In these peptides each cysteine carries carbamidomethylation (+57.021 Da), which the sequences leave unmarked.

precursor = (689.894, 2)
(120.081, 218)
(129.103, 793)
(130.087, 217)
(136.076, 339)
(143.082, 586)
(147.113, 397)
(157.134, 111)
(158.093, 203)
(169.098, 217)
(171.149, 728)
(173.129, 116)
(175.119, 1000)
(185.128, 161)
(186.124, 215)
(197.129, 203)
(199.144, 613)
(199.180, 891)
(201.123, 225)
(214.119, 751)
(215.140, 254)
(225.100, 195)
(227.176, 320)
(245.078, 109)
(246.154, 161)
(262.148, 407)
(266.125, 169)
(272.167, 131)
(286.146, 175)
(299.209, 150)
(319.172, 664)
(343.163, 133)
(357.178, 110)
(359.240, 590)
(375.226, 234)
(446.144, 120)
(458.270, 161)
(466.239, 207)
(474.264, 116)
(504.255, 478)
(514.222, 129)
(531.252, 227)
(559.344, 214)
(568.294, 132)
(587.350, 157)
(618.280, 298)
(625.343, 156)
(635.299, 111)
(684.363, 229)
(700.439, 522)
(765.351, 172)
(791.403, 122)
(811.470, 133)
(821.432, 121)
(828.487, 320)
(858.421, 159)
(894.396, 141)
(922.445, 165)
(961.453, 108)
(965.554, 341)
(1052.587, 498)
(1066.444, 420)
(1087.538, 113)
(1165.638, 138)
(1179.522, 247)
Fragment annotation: 175.119 y(1) +R, 246.154 y(2) +A, 359.240 y(3) +L, 474.264 y(4) +D, 587.350 y(5) +I, 700.439 y(6) +L, 828.487 y(7) +Q, 965.554 y(8) +H, 1052.587 y(9) +S, 143.082 b(2) +AA, 214.119 b(3) +A, 158.093 y(1)-NH3, 811.470 y(7)-NH3, 186.124 a(3), 466.239 int. LSHQ
Peptide call: AAALSHQLIDLAR (0.99)
Chemical formula: C60H103N19O18 | Calculated monoisotopic mass: 1377.7728 Da | Matched intensity: 32% | Cleavages seen: 11 of 12 | From protein: histidine kinase (rssA, B4EYZ4) | Species: Proteus mirabilis | Order not fixed by the main ion series: none

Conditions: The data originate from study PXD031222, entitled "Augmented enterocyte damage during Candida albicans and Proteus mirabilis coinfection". Species in the dataset: Candida albicans and Proteus mirabilis HI4320. The sample was digested using trypsin. Recorded on Q Exactive HF.